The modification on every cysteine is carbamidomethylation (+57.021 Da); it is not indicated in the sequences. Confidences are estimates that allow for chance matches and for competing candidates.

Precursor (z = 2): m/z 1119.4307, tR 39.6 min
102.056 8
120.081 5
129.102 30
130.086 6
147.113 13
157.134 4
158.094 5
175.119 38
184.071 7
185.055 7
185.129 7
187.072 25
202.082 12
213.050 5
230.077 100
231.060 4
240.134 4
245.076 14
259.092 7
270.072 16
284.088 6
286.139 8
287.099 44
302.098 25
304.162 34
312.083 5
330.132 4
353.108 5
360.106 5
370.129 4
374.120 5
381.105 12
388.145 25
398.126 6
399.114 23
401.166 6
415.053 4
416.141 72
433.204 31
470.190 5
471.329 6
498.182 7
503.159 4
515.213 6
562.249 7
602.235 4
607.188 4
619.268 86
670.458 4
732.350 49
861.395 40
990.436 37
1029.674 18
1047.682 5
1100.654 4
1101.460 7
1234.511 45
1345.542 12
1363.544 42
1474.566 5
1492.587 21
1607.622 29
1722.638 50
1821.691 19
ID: NDGEVDDEEDEEELGEEER via the M+1 peak
Confidence: 90%
Mods: none | Matched intensity: 86% | Bonds covered: 16 of 18 | Taxon: Homo sapiens
Fragment assignments: [(175.119, "y1"), (304.162, "y2"), (433.204, "y3"), (562.249, "y4"), (619.268, "y5"), (732.350, "y6"), (861.395, "y7"), (990.436, "y8"), (1234.511, "y10"), (1363.544, "y11"), (1492.587, "y12"), (1607.622, "y13"), (1722.638, "y14"), (1821.691, "y15"), (230.077, "b2"), (287.099, "b3"), (416.141, "b4"), (515.213, "b5"), (158.094, "y1-NH3"), (602.235, "y5-NH3"), (1101.460, "y9-H2O"), (1345.542, "y11-H2O"), (1474.566, "y12-H2O"), (213.050, "b2-NH3"), (270.072, "b3-NH3"), (398.126, "b4-H2O"), (399.114, "b4-NH3"), (498.182, "b5-NH3"), (202.082, "a2"), (388.145, "a4"), (187.072, "internal GE"), (231.060, "internal DD"), (245.076, "internal DE"), (259.092, "internal EE"), (284.088, "internal DGE-H2O"), (286.139, "internal GEV"), (302.098, "internal DGE"), (330.132, "internal VDD"), (360.106, "internal DDE"), (374.120, "internal DEE"), (401.166, "internal DGEV"), (503.159, "internal EEDE"), (102.056, "E immonium")]

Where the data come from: The biological source of the sample is Homo sapiens. Sample conditions: material: kidney tissue; method: LC-MS/MS, Q Exactive HF. Ion dissociation was performed by HCD.